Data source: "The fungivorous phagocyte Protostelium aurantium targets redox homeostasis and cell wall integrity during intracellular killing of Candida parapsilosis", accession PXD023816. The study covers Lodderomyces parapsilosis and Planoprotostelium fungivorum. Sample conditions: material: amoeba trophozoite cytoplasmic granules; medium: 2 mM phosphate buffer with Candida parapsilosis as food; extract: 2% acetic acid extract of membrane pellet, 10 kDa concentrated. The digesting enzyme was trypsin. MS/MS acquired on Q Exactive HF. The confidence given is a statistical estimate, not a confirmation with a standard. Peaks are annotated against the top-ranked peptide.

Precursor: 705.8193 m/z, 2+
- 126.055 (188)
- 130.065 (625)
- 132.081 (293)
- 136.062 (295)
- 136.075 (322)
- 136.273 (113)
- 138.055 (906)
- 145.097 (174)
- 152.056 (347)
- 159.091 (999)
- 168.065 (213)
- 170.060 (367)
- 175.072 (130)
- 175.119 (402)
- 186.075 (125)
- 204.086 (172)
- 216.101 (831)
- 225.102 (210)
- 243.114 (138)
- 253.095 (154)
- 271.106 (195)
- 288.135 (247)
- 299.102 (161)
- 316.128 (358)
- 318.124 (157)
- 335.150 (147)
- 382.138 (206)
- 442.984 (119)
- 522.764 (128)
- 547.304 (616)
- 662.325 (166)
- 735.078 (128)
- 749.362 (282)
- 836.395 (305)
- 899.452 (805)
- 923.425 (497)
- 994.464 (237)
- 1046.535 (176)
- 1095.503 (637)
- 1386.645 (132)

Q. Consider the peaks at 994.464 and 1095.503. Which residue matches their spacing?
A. Between the peaks lies a gap of 101.039, matching threonine (T), for which the residue mass is 101.048.

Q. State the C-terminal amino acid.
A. Arginine, symbol R.

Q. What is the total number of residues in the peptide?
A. It has 12 residues.

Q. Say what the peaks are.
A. 175.119 y1 +R, 335.150 y2 +C(+57.02), 547.304 y4 +VI, 662.325 y5 +D, 749.362 y6 +S, 836.395 y7 +S, 923.425 y8 +S, 994.464 y9 +A, 1095.503 y10 +T, 316.128 b2 +WE, 318.124 y2-NH3, 288.135 a2, 159.091 immonium W

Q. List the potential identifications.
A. WETASSSDVIC(+57.02)R
Conf.: confident, 99%
Competing matches: none in contention